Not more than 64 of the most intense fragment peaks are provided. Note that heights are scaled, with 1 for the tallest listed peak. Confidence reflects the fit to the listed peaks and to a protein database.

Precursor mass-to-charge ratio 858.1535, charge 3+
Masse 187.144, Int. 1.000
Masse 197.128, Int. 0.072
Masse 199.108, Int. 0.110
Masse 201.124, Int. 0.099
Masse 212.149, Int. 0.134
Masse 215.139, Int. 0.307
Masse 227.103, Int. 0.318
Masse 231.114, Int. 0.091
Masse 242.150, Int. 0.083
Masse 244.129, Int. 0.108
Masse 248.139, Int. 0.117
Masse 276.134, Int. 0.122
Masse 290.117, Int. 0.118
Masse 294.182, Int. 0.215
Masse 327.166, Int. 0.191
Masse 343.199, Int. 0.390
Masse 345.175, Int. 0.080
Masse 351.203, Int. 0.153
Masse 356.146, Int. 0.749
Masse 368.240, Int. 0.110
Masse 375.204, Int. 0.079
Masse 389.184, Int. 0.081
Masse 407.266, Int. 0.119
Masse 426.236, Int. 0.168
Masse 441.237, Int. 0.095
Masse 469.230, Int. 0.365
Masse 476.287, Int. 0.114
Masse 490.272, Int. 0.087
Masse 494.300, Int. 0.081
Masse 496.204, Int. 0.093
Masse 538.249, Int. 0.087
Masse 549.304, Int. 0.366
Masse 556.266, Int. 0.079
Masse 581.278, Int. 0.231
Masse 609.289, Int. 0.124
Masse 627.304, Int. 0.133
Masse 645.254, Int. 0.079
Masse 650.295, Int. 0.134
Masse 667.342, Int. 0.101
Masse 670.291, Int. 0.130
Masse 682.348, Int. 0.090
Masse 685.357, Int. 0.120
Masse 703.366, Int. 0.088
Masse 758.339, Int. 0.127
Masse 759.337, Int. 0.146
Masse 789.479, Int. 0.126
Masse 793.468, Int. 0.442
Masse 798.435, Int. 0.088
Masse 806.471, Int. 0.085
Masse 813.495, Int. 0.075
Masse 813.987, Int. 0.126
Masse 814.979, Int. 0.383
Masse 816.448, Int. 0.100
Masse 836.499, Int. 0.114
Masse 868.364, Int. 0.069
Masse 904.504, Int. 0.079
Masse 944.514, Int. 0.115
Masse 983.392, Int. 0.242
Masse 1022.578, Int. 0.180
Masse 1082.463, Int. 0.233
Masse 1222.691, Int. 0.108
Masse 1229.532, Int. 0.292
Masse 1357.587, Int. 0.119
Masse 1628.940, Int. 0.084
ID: TAATVTSALQPPVLSLTQPTQVGVGK(+8.01)
Estimated probability: 90%
Mods: a heavy SILAC label on K26 | Error: +0.9 ppm | Intensity explained: 32% | Species: Homo sapiens | Precursor neutral mass: 2571.439 Da | Order not shown by the fragments: T1-A3, V5-A8, P11-L14, S15-L16, T17-Q18, P19-V22, G23-V24, G25-K26
Annotation: 212.149 y2 | 244.129 b3 | 294.182 int. PPV | 327.166 b4-H2O | 343.199 int. LTQ | 345.175 b4 | 368.240 y4 | 407.266 int. PPVL | 426.236 b5-H2O | 494.300 int. PPVLS | 685.357 b8-H2O | 703.366 b8 | 793.468 y8 | 798.435 b9-H2O | 806.471 y16-NH3++ | 814.979 y16++ | 816.448 b9 | 904.504 y9-NH3 | 944.514 b10 | 1022.578 y10 | 1222.691 y12 | 1628.940 y16

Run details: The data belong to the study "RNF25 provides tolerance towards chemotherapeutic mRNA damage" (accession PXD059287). Species sampled: Homo sapiens. The study asks how cells tolerate RNA damage caused by the chemotherapeutic nucleoside analogue azacytidine, and identifies RNF25 as a resistance factor and GCN1/GCN2 as mediators of the integrated stress response. Triple-SILAC-labelled HAP1 cells of different genotypes (control AAVS, RNF25, GCN1 or GCN2 knockout) were treated with cytidine or azacytidine for 4 hours. Labels were pooled, and ubiquitylome (diGly) and phosphoproteome enrichments were analysed. Sample conditions: strain: HAP1; material: cells; dose: 5 µM; time: 4 hours; extract: diGly (ubiquitin remnant) peptide enrichment. Enzyme used for proteolysis: trypsin. Tandem mass spectra were obtained on Q Exactive Plus by means of HCD fragmentation.